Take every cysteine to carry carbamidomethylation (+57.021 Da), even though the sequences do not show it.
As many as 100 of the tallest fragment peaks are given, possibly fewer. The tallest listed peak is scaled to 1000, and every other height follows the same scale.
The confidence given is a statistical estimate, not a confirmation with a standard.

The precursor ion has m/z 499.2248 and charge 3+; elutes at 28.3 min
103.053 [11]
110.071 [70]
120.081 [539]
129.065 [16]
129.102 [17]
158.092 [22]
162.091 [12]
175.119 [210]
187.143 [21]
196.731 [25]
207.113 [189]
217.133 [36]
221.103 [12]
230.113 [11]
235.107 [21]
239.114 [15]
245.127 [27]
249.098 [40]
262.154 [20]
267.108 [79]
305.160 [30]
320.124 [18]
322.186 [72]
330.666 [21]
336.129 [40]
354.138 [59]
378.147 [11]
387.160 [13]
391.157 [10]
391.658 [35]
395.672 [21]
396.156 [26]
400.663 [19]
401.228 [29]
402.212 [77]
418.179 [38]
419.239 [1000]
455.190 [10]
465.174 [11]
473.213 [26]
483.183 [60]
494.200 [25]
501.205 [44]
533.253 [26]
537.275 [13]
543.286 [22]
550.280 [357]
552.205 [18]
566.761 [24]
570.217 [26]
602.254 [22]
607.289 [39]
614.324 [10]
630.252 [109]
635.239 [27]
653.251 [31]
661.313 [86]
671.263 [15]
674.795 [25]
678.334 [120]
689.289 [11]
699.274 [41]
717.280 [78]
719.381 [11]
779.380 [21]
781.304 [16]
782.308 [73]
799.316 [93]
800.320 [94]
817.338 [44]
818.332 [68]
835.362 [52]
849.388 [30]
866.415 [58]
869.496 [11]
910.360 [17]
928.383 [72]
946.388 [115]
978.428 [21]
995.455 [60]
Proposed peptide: FSEHESTQMPFR
Est. probability: 99%
Not ruled out: none close
Mods: none
Elemental formula: C65H94N18O21S
Error: -2.4 ppm
Matched intensity: 83%
Cleavages seen: 11 of 11
From protein: Uncharacterized protein (SMACR_05570, A0A8S8ZFM4)
Species: Sordaria macrospora
Measured neutral mass: 1494.653 Da
Stretches of unproven order: none
Fragment annotation: 110.071 (Imm-H), 120.081 (Imm-F), 158.092 (y1-NH3), 175.119 (y1), 207.113 (a2), 217.133 (internal PF-CO), 230.113 (internal TQ), 235.107 (b2), 239.114 (internal EH-CO), 245.127 (internal PF), 249.098 (internal EH-H2O), 267.108 (internal EH), 305.160 (y2-NH3), 322.186 (y2), 336.129 (internal SEH-H2O), 354.138 (internal SEH), 400.663 (b7-H2O^2+), 401.228 (y3-H2O), 402.212 (y3-NH3), 419.239 (y3), 455.190 (internal HEST), 473.213 (a4), 483.183 (internal SEHE), 501.205 (b4), 533.253 (y4-NH3), 550.280 (y4), 566.761 (y9^2+), 602.254 (a5), 630.252 (b5), 661.313 (y5-NH3), 674.795 (y11^2+), 678.334 (y5), 689.289 (a6), 699.274 (b6-H2O), 717.280 (b6), 779.380 (y6), 800.320 (b7-H2O), 818.332 (b7), 849.388 (y7-NH3), 866.415 (y7), 928.383 (b8-H2O), 946.388 (b8), 978.428 (y8-NH3), 995.455 (y8)
Looks chimeric with: GDFALDM(+15.99)GR, 2+, precursor 499.22. Ions: 320.124 (b3), 391.157 (b4), 494.200 (y4), 607.289 (y5)

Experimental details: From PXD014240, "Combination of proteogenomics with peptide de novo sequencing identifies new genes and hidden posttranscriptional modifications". This one is from Sordaria macrospora. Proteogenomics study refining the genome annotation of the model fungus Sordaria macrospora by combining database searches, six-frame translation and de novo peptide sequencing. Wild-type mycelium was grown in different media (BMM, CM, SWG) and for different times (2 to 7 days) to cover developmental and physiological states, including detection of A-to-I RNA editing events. Protease used: trypsin.